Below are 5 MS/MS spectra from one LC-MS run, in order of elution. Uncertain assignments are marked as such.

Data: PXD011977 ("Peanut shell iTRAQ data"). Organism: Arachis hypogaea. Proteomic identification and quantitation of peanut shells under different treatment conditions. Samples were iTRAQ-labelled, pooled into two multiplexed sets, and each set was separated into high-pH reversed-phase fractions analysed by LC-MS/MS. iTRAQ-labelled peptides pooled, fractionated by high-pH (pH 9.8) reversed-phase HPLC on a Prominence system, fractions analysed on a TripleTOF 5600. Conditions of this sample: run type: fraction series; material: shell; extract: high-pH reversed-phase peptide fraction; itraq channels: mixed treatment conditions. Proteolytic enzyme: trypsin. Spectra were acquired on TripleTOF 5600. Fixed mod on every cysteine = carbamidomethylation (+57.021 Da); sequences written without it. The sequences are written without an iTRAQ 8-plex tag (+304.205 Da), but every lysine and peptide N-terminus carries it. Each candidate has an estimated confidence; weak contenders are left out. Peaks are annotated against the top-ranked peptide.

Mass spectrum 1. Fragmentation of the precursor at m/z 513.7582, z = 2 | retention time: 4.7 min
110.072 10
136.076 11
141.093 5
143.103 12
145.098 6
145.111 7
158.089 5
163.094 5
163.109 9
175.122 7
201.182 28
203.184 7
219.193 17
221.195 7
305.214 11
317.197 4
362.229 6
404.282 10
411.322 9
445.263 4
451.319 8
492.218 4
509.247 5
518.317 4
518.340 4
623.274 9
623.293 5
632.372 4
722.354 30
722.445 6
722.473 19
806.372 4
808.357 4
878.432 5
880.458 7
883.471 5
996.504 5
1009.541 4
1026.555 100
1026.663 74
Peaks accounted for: nothing assigned
Top hit: unidentified

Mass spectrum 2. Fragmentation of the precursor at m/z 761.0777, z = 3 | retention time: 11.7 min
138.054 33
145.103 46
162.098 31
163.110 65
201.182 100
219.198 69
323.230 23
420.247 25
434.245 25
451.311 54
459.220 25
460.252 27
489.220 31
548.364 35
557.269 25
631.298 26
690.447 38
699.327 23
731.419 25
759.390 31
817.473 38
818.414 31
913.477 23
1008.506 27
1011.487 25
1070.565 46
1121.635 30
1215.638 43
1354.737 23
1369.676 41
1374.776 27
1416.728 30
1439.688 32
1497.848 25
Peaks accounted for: nothing assigned
Top hit: none found

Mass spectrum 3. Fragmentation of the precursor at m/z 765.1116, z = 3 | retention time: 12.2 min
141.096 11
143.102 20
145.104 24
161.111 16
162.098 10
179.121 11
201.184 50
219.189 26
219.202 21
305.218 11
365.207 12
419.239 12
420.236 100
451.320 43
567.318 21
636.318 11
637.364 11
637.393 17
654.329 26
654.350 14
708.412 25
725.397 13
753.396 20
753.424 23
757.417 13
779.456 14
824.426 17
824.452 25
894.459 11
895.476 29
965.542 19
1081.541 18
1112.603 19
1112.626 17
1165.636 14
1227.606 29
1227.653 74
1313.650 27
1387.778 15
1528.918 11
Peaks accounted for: 305.218 [whole tag], 419.239 [y5++], 451.320 [y1], 637.393 [y3], 708.412 [y4], 824.452 [b4]
Top hit: NYLEKLSEAGEK (prob. 80%)

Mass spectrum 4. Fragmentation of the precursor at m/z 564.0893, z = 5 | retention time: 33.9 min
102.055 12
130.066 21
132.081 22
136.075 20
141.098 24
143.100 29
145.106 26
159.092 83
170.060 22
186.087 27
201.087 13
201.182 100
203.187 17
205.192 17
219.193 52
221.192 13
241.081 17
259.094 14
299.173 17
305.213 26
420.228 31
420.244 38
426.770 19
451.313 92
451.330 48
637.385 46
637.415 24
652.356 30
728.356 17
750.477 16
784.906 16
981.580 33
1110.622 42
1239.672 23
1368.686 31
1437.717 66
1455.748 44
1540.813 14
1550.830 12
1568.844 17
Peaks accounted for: nothing assigned
Top hit: no confident match

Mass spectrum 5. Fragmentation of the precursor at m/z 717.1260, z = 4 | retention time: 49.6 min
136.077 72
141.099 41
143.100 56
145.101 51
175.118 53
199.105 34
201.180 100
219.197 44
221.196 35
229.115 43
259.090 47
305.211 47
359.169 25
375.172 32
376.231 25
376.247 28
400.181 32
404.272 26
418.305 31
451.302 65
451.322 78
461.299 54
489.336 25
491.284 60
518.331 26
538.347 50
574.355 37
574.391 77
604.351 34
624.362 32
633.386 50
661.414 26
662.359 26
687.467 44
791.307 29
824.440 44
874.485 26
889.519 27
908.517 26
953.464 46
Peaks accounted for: nothing assigned
Top hit: unidentified